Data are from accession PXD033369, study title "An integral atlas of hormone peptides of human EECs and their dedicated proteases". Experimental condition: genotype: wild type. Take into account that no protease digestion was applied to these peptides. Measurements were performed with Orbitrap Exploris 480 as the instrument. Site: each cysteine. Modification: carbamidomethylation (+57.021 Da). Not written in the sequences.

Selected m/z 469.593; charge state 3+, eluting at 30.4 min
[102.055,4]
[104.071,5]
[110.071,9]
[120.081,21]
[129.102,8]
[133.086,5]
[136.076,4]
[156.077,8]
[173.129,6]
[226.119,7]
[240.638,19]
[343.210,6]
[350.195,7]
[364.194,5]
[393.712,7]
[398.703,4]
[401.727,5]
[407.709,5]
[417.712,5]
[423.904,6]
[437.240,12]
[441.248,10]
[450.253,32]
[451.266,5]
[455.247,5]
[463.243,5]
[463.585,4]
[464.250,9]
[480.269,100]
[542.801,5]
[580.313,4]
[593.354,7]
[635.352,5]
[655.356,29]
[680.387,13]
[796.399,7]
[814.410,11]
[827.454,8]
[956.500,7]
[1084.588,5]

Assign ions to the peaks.
156.077,y1 +H
480.269,y4 +PRA
240.638,y4++
593.354,y5 +I
680.387,y6 +S
827.454,y7 +F
956.500,y8 +E
1084.588,y9 +K
542.801,y9++
655.356,y11++ +PQ
437.240,y11+++
451.266,b4
580.313,b5 +E
364.194,b6++ +F
814.410,b7 +S
407.709,b7++
464.250,b8++ +I
463.243,y4-NH3
796.399,b7-H2O
398.703,b7-H2O++
455.247,b8-H2O++
463.585,prec-H2O+++
226.119,int(PQ)
102.055,imm. E
110.071,imm. H
120.081,imm. F

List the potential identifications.
PPQKEFSIPRAH, probability 99%